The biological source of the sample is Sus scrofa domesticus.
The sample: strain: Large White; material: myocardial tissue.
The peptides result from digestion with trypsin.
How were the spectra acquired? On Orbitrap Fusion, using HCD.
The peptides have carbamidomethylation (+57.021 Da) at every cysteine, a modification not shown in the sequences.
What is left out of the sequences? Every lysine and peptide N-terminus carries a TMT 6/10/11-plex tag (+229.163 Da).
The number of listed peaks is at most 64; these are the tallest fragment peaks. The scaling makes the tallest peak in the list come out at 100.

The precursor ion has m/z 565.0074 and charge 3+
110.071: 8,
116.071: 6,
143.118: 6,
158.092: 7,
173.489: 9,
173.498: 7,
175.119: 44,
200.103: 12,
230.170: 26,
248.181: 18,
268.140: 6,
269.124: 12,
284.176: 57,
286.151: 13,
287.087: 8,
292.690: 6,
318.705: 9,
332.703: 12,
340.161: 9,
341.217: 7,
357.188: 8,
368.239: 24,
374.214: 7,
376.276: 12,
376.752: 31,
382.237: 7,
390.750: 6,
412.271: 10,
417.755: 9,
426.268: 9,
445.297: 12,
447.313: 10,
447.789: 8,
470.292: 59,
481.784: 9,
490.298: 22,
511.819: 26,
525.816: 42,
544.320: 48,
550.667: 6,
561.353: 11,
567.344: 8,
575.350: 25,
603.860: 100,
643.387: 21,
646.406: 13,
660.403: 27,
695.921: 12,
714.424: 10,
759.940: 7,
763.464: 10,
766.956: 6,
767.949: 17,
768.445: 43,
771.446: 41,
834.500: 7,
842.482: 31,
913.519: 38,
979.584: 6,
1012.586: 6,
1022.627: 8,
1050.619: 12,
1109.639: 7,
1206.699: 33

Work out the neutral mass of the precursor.
The m/z less the proton mass (1.00728), all multiplied by 3, is 1692.000 Da.

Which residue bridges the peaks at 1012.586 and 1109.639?
The residue matching the gap of 97.053 is proline (P), residue mass 97.053.

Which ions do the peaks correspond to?
158.09 y1-17; 175.12 y1; 200.10 int(AQ); 230.17 cleaved tag; 284.18 b3-17^2+; 286.15 y2-17; 292.69 b3^2+; 332.70 b4-17^2+; 341.22 b4^2+; 357.19 y3-17; 374.21 y3; 382.24 b5-17^2+; 390.75 b5^2+; 417.76 b6-17^2+; 426.27 b6^2+; 470.29 b2-17; 481.78 b8-17^2+; 490.30 b8^2+; 525.82 b9^2+; 544.32 y5; 567.34 b3-17; 575.35 b10^2+; 603.86 b11^2+; 643.39 y6; 660.40 b12^2+; 695.92 b13^2+; 714.42 y7; 763.46 b5-17; 771.45 y8; 834.50 b6-17; 842.48 y9; 913.52 y10; 979.58 b8; 1012.59 y11; 1022.63 a9; 1050.62 b9; 1109.64 y12

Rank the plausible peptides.
* TRPPVAAGAVGLAQR	very strong, 99%